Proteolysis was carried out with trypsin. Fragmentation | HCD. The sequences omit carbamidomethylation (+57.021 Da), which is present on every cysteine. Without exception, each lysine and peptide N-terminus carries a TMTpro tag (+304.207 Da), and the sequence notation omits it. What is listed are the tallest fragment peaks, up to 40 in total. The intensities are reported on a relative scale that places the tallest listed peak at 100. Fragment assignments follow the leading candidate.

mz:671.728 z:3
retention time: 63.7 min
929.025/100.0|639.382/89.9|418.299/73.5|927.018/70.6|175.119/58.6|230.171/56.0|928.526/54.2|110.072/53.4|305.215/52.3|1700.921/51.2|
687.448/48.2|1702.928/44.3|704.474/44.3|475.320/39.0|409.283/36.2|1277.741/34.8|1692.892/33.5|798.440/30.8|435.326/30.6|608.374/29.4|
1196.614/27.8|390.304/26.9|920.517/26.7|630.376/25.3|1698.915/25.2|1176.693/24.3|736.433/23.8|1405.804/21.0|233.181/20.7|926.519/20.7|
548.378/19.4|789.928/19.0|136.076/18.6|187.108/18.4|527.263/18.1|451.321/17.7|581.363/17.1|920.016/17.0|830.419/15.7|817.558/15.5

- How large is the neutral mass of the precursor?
  2012.162 Da, found by subtracting 1.00728 from the m/z and multiplying the difference by 3.

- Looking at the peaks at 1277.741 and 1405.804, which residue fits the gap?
  Gap 128.063: glutamine (Q), residue mass 128.059.

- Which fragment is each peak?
  175.12,y1
704.47,y3
817.56,y4
409.28,y4(2+)
1176.69,y7
1277.74,y8
1405.80,y9
798.44,y10(2+)
418.30,b1
608.37,b2
736.43,b3
1196.61,b7
687.45,y3-NH3
789.93,y10-NH3(2+)
920.52,b5-H2O
390.30,a1
305.22,tag ion

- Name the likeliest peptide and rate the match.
  - LW(kyn)QTTEEIPKR: probable

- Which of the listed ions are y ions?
  y1, y3, y4, y7, y8, y9 and y10.